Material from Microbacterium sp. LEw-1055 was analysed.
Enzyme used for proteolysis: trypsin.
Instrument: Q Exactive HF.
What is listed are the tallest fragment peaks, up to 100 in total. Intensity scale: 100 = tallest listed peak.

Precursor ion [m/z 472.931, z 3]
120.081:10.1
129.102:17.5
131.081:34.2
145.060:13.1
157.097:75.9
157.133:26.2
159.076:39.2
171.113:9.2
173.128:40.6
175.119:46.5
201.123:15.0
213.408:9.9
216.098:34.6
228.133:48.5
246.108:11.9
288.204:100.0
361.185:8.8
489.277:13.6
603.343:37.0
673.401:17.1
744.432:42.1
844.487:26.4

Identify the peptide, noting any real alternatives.
TGSLSGAVAALKGER
Probability: 99%

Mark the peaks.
{"y1 +R": 175.119, "y3 +GE": 361.185, "y4 +K": 489.277, "y6 +AL": 673.401, "y7 +A": 744.432, "b2 +TG": 159.076, "b3 +S": 246.108, "a2": 131.081, "internal SGA": 216.098, "internal GAV": 228.133}

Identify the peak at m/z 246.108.
m/z 246.108: b3, the first 3 residues (TGS), charge 1+.

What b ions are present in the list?
b2 and b3.

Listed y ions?
y1, y3, y4, y6 and y7.